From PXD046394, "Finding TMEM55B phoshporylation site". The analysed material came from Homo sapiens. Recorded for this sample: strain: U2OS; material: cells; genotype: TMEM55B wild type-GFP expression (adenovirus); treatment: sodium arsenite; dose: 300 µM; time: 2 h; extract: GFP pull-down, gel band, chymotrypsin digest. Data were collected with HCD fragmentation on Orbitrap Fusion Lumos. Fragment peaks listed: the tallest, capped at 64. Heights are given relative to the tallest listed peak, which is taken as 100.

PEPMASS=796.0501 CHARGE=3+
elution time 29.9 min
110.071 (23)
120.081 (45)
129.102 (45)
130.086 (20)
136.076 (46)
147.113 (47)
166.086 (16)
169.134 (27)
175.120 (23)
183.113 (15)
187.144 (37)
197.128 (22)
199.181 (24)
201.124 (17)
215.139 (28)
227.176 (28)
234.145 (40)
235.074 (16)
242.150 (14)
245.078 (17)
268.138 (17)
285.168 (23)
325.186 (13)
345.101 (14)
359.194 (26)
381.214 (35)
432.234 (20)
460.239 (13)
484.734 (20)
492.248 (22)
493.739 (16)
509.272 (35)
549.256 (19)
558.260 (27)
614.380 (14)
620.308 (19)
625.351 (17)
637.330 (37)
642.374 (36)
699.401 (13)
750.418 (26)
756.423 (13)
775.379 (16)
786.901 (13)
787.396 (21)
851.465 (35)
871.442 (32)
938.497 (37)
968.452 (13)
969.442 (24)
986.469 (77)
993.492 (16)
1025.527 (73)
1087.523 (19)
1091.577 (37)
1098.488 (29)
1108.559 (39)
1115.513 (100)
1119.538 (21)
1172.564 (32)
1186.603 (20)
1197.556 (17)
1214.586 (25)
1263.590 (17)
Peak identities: 1115.513 = b10; 986.469 = b9; 1025.527 = y9; 147.113 = y1; 129.102 = y1-H2O; 120.081 = immonium F; 234.145 = y2; 1108.559 = y10-CH4SO; 637.330 = y5; 187.144 = int TL-CO; 938.497 = y8; 642.374 = b5; 509.272 = y4; 381.214 = y3; 851.465 = y7; 871.442 = b8; 1172.564 = y10; 1098.488 = b10-NH3; 215.139 = int TL; 558.260 = b10 2+; 750.418 = y6; 1214.586 = b11; 969.442 = b9-NH3; 285.168 = b2; 492.248 = y4-NH3; 197.128 = int TL-H2O; 130.086 = y1-NH3; 432.234 = b3; 484.734 = b9-H2O 2+; 620.308 = y5-NH3; 1087.523 = a10; 549.256 = b10-H2O 2+; 625.351 = b5-NH3; 1197.556 = b11-NH3; 245.078 = int DE; 268.138 = b2-NH3; 235.074 = int M[+15.9949]S; 493.739 = b9 2+; 614.380 = a5; 242.150 = int LQ; 325.186 = int PLGG; 699.401 = b6; 968.452 = b9-H2O; 756.423 = b7
Candidates, best first:
1) QRFPLGGDDEVM[+15.9949]SSTLQQFSK, probability 0.99
Calculated monoisotopic mass: 2385.1271 Da
Precursor mass error: +0.6 ppm
Backbone bonds with an ion: 18 of 20
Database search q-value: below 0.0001
Observed mass: 2385.128 Da
Order not shown by the fragments: Q1-R2, P4-L5